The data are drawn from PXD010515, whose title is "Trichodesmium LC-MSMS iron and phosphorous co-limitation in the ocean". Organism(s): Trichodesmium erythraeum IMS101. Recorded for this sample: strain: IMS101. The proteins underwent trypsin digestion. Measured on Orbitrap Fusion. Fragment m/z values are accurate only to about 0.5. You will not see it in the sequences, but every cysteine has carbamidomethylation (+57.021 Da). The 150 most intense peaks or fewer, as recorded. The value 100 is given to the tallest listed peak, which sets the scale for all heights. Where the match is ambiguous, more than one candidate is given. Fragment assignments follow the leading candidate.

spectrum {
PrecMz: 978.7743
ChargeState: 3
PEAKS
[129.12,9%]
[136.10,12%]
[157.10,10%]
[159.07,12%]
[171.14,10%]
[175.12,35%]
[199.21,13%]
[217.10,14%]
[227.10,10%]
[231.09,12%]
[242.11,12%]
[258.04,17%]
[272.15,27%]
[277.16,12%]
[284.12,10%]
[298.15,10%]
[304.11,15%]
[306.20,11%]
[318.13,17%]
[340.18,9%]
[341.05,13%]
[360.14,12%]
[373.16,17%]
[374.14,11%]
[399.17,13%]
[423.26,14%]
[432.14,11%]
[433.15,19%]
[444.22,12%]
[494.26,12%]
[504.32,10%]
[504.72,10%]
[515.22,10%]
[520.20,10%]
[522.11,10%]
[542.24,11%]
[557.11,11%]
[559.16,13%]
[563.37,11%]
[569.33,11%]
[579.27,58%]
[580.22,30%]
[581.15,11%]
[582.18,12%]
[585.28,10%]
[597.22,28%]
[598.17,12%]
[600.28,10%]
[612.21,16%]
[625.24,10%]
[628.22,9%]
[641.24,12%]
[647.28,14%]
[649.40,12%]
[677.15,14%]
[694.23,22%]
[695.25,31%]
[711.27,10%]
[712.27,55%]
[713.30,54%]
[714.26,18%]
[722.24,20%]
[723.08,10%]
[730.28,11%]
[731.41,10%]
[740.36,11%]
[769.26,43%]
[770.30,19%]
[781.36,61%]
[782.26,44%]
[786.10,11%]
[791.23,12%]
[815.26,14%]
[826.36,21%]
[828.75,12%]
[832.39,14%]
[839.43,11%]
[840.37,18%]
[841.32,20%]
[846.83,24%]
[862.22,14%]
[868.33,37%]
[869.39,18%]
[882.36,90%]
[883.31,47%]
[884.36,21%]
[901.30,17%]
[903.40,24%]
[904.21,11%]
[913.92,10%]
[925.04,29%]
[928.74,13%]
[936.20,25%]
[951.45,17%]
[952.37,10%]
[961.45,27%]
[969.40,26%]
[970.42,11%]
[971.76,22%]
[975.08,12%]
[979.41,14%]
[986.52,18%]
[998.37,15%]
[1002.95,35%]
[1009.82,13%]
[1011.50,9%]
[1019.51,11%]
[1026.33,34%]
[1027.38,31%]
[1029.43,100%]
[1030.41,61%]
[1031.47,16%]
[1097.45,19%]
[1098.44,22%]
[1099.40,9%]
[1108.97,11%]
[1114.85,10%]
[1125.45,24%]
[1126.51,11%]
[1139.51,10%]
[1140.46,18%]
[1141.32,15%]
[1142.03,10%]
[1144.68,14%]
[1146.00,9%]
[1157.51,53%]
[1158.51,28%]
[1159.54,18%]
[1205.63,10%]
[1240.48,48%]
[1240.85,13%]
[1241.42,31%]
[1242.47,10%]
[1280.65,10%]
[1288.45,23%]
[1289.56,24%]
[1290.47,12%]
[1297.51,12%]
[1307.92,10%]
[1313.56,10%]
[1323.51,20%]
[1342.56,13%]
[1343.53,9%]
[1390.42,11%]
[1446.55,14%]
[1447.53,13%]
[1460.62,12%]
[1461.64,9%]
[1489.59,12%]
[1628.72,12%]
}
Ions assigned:
- 175.12: y1 +R
- 304.11: y2 +E
- 432.14: y3 +Q
- 579.27: y4 +F
- 781.36: y6 +SD
- 882.36: y7 +T
- 1029.43: y8 +F
- 1157.51: y9 +Q
- 1288.45: y10 +M
- 1446.55: y12 +GT
- 597.22: b4
- 712.27: b5 +N[+0.9840]
- 769.26: b6 +G
- 868.33: b7 +V
- 969.40: b8 +T
- 1026.33: b9 +G
- 1125.45: b10 +V
- 563.37: b10^2
- 1240.48: b11 +D
- 157.10: y1-18
- 1139.51: y9-18
- 1140.46: y9-17
- 1628.72: b15-18
- 129.12: a1
- 694.23: y5 or b5-18
- 695.25: b5-17 or y11^2
- 598.17: b4 13C
- 770.30: b6 13C
- 869.39: b7 13C
- 883.31: y7 13C
- 970.42: b8 13C
- 1030.41: y8 13C
- 1126.51: b10 13C
- 1141.32: y9-17 13C
- 1158.51: y9 13C
- 1447.53: y12 13C
Putative peptide: RNYYN[+0.9840]GVTGVDTFGTMQFTSDFQER, more likely than not; or RN[+0.9840]YYNGVTGVDTFGTMQFTSDFQER, less likely
Measured neutral mass: 2933.301 Da